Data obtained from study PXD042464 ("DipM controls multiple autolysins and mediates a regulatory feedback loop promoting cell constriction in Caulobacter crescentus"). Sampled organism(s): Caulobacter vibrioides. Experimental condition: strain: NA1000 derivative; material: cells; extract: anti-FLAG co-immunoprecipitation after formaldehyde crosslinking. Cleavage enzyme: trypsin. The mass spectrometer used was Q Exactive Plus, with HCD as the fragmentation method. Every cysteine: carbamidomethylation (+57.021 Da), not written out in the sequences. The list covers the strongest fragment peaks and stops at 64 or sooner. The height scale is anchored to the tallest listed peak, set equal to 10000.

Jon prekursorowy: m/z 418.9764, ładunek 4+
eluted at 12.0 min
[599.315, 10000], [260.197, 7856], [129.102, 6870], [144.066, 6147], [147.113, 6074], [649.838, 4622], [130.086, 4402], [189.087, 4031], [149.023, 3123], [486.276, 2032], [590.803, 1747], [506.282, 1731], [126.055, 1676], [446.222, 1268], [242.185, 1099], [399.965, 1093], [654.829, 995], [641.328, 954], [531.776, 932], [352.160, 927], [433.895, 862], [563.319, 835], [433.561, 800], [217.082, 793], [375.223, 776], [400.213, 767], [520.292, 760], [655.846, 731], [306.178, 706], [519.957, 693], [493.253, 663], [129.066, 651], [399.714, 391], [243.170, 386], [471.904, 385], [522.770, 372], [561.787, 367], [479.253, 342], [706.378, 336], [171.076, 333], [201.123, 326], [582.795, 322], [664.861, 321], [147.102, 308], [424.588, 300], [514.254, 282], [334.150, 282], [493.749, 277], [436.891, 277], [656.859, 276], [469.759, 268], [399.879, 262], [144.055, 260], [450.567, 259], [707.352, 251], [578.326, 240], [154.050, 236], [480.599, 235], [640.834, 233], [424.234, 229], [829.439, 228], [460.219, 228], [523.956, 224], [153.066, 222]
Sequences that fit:
1. DTGELRRPHHVDLK, high
Mods: none
Molecular formula: C71H117N25O22
Calculated mass: 1671.8805 Da
Source protein: Large ribosomal subunit protein bL32 (rpmF, B8GW65)
Location: 32-45
Observed mass: 1671.876 Da
Order not shown by the fragments: G3-H9, H10-V11
Annotation:
[599.315, 10000] ?, [260.197, 7856] y2, [129.102, 6870] y1-H2O, [144.066, 6147] ?, [147.113, 6074] y1, [649.838, 4622] b11^2, [130.086, 4402] y1-NH3, [189.087, 4031] a2, [149.023, 3123] ?, [486.276, 2032] y12^3, [590.803, 1747] ?, [506.282, 1731] ?, [126.055, 1676] ?, [446.222, 1268] ?, [242.185, 1099] y2-H2O, [399.965, 1093] ?, [654.829, 995] ?, [641.328, 954] b11-NH3^2, [531.776, 932] b9^2, [352.160, 927] internal HVD, [433.895, 862] b11^3 iso1, [563.319, 835] ?, [433.561, 800] b11^3, [217.082, 793] b2, [375.223, 776] y3, [400.213, 767] ?, [520.292, 760] y13^3 iso1, [655.846, 731] ?, [306.178, 706] y5^2, [519.957, 693] y13^3, [493.253, 663] ?, [129.066, 651] ?, [399.714, 391] ?, [243.170, 386] y2-NH3, [471.904, 385] b12^3, [522.770, 372] b9-H2O^2, [561.787, 367] ?, [479.253, 342] ?, [706.378, 336] ?, [171.076, 333] ?, [201.123, 326] ?, [582.795, 322] ?, [664.861, 321] ?, [147.102, 308] ?, [424.588, 300] ?, [514.254, 282] ?, [334.150, 282] ?, [493.749, 277] ?, [436.891, 277] ?, [656.859, 276] ?, [469.759, 268] ?, [399.879, 262] ?, [144.055, 260] ?, [450.567, 259] ?, [707.352, 251] b12^2, [578.326, 240] ?, [154.050, 236] ?, [480.599, 235] ?, [640.834, 233] b11-H2O^2, [424.234, 229] ?, [829.439, 228] ?, [460.219, 228] ?, [523.956, 224] ?, [153.066, 222] ?